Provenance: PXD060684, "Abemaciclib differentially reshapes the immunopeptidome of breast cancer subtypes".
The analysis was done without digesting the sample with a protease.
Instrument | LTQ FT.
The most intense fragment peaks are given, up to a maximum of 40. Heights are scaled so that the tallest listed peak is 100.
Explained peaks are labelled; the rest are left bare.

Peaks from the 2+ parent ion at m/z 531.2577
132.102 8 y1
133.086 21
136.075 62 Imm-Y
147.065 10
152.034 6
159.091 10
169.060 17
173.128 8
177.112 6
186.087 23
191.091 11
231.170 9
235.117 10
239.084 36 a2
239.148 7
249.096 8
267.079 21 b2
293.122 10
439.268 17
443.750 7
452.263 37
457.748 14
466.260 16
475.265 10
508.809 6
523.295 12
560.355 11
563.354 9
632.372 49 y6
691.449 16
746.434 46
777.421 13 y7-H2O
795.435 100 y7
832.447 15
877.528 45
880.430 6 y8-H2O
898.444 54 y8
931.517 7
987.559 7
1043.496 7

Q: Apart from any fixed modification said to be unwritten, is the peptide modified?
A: Modifications to report: none.

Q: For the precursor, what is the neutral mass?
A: Taking the proton mass 1.00728 off the m/z and then multiplying by 2 gives 1060.501 Da.

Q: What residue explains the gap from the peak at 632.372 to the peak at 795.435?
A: It works out to 163.063, which fits tyrosine (Y) (residue mass 163.063).

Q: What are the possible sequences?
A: YCYTGRVSL
Chance of being right: 99%
Further peaks fit a co-eluting peptide: GQWKKGFVL, 2+, precursor 531.81. Ions: 186.087 b2 | 231.170 y2 | 563.354 y5 | 691.449 y6 | 832.447 b7 | 877.528 y7 | 931.517 b8